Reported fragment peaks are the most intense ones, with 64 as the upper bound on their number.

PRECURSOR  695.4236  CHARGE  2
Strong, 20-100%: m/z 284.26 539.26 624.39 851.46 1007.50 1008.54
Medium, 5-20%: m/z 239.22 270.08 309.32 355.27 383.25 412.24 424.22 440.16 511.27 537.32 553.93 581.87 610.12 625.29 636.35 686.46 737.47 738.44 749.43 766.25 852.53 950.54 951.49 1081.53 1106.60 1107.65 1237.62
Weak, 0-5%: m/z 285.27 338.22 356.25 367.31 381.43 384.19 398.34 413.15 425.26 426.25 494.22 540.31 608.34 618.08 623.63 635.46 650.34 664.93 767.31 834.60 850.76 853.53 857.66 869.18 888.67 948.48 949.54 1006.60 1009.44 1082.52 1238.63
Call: LGLVGVNLSLDGVK(+6), probability 0.99
Mods: a heavy SILAC label on K14 | Molecular formula: C56[13C]6H110N16O19 | Calculated monoisotopic mass: 1388.8334 Da | Intensity explained: 82% | Protein: ATP-citrate synthase (Acly, Q91V92) | Residues the ladder does not order: L1-L3, G12-V13
Ions assigned:
y3 +GVK(+6): 309.32
y4 +D: 424.22
y5 +L: 537.32
y6 +S: 624.39
y7 +L: 737.47
y8 +N: 851.46
y8(2+): 426.25
y9 +V: 950.54
y10 +G: 1007.50
y11 +V: 1106.60
y11(2+): 553.93
b3 +LGL: 284.26
b4 +V: 383.25
b5 +G: 440.16
b6 +V: 539.26
b9 +NLS: 853.53
b11 +LD: 1081.53
b13 +GV: 1237.62
b7-H2O: 635.46
b7-NH3: 636.35
b8-NH3: 749.43
b10-H2O: 948.48
b10-NH3: 949.54
a4: 355.27
a5: 412.24
a6: 511.27
p-H2O(2+): 686.46
b4 iso1: 384.19
y4 iso1: 425.26
b6 iso1: 540.31
y6 iso1: 625.29
y8 iso1: 852.53
y9 iso1: 951.49
y10 iso1: 1008.54
b11 iso1: 1082.52
y11 iso1: 1107.65
b13 iso1: 1238.63

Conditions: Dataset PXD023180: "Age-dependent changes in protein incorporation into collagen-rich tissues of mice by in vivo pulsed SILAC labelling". Sample: Mus musculus. Sample details: treatment: pulsed SILAC heavy lysine diet. Digestion protease: trypsin. The data were collected using CID fragmentation. Fragment masses are of low resolution, good to about 0.5 m/z.